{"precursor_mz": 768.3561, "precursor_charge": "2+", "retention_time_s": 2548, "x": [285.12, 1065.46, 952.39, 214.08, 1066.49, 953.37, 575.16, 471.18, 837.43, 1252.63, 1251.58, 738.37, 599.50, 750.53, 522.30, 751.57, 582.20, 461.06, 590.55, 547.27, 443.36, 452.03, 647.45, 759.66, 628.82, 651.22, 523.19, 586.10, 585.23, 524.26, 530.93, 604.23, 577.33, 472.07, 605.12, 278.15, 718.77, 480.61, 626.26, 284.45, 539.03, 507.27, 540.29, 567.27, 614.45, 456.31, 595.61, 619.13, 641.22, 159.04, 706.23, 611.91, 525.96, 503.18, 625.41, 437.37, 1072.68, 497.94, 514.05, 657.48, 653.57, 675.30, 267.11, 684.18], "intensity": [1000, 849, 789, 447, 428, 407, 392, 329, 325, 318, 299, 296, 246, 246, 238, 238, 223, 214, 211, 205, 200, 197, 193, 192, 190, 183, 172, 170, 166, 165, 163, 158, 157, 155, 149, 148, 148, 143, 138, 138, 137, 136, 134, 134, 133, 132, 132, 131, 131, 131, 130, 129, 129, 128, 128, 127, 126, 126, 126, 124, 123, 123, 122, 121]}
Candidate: [Carbamyl]-GLAWIDVSEDEMK
Probability: 80%
Competing matches: none
Annotated peaks:
278.15	y2
522.30	y4
651.22	y5
738.37	y6
837.43	y7
952.39	y8
1065.46	y9
1251.58	y10
626.26	y10 2+
214.08	b2
285.12	b3
471.18	b4
267.11	b3-H2O
159.04	imm W
953.37	y8 13C
1066.49	y9 13C

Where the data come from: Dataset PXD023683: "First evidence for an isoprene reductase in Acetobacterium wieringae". Experimental condition: organism: enrichment culture (Acetobacterium wieringae and Comamonas sp.); material: cells; medium: H2/bicarbonate minimal medium; treatment: no isoprene; time: 10 days. The protease used was trypsin. The peptide ions were fragmented by HCD; the mass spectrometer was Orbitrap Fusion Lumos. Fragment m/z values are accurate only to about 0.5.